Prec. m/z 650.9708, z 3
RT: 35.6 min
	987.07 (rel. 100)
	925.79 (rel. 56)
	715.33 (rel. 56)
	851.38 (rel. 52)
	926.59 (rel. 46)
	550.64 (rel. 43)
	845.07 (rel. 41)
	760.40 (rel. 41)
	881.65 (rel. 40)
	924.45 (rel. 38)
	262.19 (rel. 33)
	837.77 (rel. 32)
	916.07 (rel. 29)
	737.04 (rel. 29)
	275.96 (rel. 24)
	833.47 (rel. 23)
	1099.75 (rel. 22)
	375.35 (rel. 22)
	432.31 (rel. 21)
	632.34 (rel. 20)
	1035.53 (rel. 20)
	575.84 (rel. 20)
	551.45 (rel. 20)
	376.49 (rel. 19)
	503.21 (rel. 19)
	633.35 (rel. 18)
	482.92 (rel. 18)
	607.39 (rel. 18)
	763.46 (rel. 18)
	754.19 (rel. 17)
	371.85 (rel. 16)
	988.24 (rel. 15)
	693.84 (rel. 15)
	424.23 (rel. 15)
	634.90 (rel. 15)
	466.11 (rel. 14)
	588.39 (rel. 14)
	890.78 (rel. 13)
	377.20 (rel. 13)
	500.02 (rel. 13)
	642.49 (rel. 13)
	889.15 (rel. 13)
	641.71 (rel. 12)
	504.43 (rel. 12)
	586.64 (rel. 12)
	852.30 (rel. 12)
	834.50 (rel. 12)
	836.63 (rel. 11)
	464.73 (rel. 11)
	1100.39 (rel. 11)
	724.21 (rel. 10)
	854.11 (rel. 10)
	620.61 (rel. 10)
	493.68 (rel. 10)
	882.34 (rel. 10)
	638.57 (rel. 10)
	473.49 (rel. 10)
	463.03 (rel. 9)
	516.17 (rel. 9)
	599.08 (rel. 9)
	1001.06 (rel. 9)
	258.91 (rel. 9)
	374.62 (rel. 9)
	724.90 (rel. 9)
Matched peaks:
  262.19 y2 +DK
  375.35 y3 +L
  432.31 y4 +G
  503.21 y5 +A
  851.38 y8 +NSF
  482.92 y9^2 +I
  1035.53 y10 +A
  575.84 y11^2 +D
  890.78 y17^2
  1100.39 b11
  550.64 b11^2
  760.40 b15^2
  845.07 b17^2 +GL
  632.34 y6-H2O
  833.47 y8-H2O
  834.50 y8-H2O iso1
  852.30 y8 iso1
Candidates:
#1 VAADEEDADAINSFAGLDK | confident
Mods: none
Formula: C82H127N21O34
Calculated monoisotopic mass: 1949.8854 Da
Error: +2.6 ppm
Bond coverage: 9 of 18
Organism: Trichococcus patagoniensis
Precursor neutral mass: 1949.891 Da

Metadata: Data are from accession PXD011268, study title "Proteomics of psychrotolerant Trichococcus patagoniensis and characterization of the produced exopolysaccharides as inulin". In terms of species, the sample is from Trichococcus patagoniensis. The sample: strain: DSM 18806T; material: cells; treatment: growth at 30 °C; extract: French press lysate, in-gel tryptic digest; fraction: gel slice b. The protease used was trypsin. The fragmentation method was CID, and the measurements were made on LTQ Orbitrap. Low-resolution MS/MS; allow 0.5 m/z on fragment masses.